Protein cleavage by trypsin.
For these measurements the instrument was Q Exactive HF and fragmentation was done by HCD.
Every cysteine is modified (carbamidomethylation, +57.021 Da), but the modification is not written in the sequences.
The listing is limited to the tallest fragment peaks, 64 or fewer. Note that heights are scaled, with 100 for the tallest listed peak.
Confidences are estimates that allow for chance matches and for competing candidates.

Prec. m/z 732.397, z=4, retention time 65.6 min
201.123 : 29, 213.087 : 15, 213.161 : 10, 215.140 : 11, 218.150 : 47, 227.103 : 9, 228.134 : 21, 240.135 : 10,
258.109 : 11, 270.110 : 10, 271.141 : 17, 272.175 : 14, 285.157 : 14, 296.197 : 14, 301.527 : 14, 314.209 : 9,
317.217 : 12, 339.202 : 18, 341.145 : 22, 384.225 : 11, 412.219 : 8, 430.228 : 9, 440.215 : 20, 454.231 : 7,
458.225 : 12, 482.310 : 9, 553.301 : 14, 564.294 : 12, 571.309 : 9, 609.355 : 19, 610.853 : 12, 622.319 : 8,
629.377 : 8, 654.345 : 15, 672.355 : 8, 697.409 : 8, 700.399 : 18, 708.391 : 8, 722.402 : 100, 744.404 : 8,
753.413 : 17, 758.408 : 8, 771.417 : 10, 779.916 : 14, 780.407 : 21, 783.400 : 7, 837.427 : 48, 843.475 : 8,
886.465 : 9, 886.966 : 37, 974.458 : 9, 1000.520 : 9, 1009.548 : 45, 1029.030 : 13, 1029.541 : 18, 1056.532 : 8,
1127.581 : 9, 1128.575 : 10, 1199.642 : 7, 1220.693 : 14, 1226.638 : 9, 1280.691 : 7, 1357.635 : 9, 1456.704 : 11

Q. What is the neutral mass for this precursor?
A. Multiplying (m/z − 1.00728) by 4 gives a neutral mass of 2925.559 Da.

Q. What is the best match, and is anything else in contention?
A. AGETVITVVGNLVDDPELRFTPSGAAVAK
How sure: 99%

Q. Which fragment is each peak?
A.
722.402,y_14^2
837.427,y_16^2
218.150,y_2
886.966,y_17^2
201.123,y_2-NH3
341.145,b_4-H2O
228.134,NL internal
440.215,b_5-H2O
609.355,y_12^2
700.399,y_8
1029.541,y_20^2 M+1
753.413,b_8-H2O
271.141,VGN internal
654.345,b_7-H2O
213.087,DP internal
296.197,TVI-H2O internal
553.301,b_6-H2O
285.157,GNL internal
779.916,y_15^2
1029.030,y_20^2
458.225,b_5
317.217,y_3
258.109,b_3
384.225,VGNL internal
215.140,IT internal
771.417,b_8
213.161,VI internal
1000.520,y_19^2
571.309,b_6
314.209,TVI internal
227.103,PE internal
430.228,a_5
744.404,PELRFT internal
672.355,b_7